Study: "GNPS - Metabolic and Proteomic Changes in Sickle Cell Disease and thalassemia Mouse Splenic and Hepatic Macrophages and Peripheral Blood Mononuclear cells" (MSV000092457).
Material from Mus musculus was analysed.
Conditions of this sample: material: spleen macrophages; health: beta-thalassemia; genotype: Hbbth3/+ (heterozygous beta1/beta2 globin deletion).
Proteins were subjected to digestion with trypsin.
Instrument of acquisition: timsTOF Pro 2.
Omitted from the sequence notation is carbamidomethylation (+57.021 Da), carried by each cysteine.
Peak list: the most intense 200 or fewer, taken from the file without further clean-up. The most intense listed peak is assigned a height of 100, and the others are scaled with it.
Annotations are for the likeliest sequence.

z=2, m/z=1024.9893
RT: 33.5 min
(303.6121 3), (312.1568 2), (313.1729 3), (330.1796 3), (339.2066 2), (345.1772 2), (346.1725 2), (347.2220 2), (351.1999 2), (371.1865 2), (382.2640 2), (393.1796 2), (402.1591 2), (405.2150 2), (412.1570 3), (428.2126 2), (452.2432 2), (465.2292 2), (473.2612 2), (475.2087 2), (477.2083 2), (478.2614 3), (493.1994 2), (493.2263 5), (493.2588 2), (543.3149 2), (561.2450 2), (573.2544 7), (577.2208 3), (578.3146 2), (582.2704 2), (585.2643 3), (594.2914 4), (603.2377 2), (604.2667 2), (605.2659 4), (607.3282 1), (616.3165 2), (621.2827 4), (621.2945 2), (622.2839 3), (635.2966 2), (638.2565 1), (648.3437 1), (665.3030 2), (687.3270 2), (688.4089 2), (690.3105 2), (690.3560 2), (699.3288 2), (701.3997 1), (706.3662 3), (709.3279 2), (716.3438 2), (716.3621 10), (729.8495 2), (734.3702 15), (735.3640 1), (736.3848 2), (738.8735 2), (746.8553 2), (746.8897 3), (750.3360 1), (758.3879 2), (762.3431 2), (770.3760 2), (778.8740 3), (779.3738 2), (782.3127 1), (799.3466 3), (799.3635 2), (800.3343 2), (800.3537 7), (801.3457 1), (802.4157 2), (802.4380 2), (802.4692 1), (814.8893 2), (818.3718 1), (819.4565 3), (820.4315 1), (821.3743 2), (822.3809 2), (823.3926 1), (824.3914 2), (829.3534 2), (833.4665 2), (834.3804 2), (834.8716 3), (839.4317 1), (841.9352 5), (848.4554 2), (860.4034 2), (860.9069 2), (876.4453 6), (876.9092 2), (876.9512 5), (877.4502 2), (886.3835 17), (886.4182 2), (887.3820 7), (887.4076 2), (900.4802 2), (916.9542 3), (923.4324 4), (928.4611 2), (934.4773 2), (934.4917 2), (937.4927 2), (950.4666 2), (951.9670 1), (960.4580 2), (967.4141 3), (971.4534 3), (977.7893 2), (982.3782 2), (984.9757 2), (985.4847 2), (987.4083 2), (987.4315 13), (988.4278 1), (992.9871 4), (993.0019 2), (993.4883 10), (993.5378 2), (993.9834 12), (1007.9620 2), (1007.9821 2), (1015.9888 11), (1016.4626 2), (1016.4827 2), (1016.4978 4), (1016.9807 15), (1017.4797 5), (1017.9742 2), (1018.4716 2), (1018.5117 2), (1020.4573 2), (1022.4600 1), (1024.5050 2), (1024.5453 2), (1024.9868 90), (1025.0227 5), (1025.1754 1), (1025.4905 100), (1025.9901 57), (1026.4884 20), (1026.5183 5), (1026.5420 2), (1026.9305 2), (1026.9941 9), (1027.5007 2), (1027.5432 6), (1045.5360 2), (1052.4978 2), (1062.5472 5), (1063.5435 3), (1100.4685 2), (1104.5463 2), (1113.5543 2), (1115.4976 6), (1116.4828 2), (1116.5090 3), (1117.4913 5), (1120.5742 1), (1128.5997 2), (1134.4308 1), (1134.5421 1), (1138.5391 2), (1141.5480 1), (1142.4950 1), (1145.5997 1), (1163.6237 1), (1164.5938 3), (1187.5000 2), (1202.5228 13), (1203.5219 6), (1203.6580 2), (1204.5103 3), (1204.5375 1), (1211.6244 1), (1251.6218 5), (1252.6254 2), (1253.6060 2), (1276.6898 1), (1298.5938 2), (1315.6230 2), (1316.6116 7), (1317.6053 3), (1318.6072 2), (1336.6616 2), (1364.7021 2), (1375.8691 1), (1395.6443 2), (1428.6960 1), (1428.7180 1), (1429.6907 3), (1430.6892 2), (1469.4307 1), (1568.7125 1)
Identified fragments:
y4	573.2544
y6	799.3466
y7	886.3835
y8	987.4315
y9	1115.4976
y10	1202.5228
y11	1315.6230
y12	1428.6960
y13++	778.8740
y14++	860.4034
y15++	916.9542
y16++	960.4580
b4	493.2263
b5	621.2827
b6	734.3702
b8	934.4917
b9	1062.5472
y6-NH3	782.3127
y7-CH4SO	822.3809
y8-CH4SO	923.4324
y11-NH3	1298.5938
y13-NH3++	770.3760
y16-NH3++	951.9670
b3-H2O	312.1568
b5-NH3	604.2667
b6-H2O	716.3621
b9-NH3	1045.5360
b10-H2O	1145.5997
parent-CH4SO++	992.9871
parent-H2O++	1015.9888
parent-NH3++	1016.4626
parent++	1024.9868
int(LYQ)	405.2150
b5 13C	622.2839
y13++ 13C	779.3738
y14++ 13C	860.9069
y7 13C	887.3820
y8 13C	988.4278
parent-H2O++ 13C	1016.4827
parent-H2O++ 13C	1016.4978
parent++ 13C	1025.4905
parent++ 13C2	1025.9901
parent++ 13C3	1026.4884
b9 13C	1063.5435
y9 13C	1116.5090
y10 13C	1203.5219
Peptide call: ESLYQLLSQTSPENM[Oxidation]HR 99%
Modified residues: oxidation on M15
Molecular formula: C86H137N25O31S
Calculated monoisotopic mass: 2047.9633 Da
Bonds covered: 12 of 16
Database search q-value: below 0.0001
Protein: [F-actin]-monooxygenase MICAL1 (Mical1, Q8VDP3)
Location: 437-453
Organism: Mus musculus
Stretches of unproven order: P12-E13, N14-R17